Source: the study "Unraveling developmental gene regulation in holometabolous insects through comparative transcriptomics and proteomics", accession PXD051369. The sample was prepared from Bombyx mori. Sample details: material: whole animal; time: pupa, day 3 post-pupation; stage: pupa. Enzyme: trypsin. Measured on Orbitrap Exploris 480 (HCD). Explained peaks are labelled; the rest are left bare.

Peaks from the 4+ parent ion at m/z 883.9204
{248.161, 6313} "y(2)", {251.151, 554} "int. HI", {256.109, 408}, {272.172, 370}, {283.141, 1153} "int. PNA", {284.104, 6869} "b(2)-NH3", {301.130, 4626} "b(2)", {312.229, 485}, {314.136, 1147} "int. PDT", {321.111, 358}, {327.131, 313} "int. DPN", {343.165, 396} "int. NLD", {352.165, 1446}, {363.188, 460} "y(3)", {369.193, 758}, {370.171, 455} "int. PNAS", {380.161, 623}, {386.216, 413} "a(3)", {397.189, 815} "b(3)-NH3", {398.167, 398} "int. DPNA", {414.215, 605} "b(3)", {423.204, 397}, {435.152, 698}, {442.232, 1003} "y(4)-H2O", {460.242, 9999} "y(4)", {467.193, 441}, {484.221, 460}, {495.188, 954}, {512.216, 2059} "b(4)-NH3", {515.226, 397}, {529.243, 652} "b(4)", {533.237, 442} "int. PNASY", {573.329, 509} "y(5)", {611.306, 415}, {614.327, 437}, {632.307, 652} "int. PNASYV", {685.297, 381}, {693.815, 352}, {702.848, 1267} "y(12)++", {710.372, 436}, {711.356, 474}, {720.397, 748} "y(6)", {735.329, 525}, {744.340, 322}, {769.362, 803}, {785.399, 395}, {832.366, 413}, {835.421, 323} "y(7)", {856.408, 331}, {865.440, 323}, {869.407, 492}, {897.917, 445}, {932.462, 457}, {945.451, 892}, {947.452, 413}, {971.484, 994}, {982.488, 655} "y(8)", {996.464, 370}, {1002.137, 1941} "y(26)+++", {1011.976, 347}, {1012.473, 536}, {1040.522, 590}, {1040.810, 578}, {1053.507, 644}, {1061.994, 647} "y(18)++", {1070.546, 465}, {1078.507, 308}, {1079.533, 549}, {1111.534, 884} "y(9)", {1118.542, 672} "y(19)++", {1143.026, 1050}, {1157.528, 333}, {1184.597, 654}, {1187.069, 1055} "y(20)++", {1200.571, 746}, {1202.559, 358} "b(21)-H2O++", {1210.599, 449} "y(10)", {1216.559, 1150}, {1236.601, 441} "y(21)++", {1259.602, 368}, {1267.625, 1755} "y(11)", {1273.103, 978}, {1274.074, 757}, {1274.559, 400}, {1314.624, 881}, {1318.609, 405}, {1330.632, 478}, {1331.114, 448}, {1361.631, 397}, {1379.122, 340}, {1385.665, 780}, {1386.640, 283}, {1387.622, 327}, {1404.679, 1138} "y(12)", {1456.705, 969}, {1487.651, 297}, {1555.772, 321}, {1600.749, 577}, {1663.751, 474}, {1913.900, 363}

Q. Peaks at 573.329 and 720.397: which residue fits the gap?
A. A residue mass of 147.068, that of phenylalanine (F), matches the observed gap of 147.068.

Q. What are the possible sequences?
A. WNLDPNASYVHIC[Carbamidomethyl]TNETIHGVEFDFIPDTK
Posterior probability: 99%
Apparently also in the isolation window: VLVAANFDEVVFDTTK, charge 2, m/z 884.46; its peaks: b(3) 312.229, y(5) 611.306, y(6) 710.372, y(9) 1053.507, y(11) 1314.624, y(12) 1385.665, y(13) 1456.705, y(14) 1555.772